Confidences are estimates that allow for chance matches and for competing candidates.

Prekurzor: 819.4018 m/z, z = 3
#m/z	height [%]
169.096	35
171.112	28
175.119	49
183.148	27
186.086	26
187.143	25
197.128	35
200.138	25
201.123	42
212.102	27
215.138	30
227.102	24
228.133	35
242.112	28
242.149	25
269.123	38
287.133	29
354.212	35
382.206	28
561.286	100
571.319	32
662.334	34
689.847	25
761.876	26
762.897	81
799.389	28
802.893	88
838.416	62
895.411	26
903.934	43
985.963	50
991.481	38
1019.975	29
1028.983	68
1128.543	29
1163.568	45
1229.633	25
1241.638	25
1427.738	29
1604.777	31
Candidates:
* GAGTLSYMAPEHLESIHTPSTEK, very likely, 90%
Modified residues: none
Formula: C106H166N28O37S
Explained intensity: 60%
Bonds covered: 12 of 22
Protein's organism: Sparus aurata
Observed mass: 2455.184 Da
Peaks accounted for: {"y5": 561.286, "y6": 662.334, "y7": 799.389, "y10": 1128.543, "y11": 1241.638, "y12++": 689.847, "y14": 1604.777, "y14++": 802.893, "y15++": 838.416, "y16++": 903.934, "y18++": 1028.983, "b3": 186.086, "b4": 287.133, "y16-NH3++": 895.411, "y18-H2O++": 1019.975, "b4-H2O": 269.123, "b5-H2O": 382.206, "internal AP": 169.096, "internal TL-CO": 187.143, "internal TL-H2O": 197.128, "internal LS": 201.123, "internal TL": 215.138, "internal PE": 227.102}

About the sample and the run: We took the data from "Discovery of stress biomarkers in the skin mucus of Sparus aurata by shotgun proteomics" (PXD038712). This sample is of Sparus aurata origin. Protease: trypsin. MS used: Q Exactive.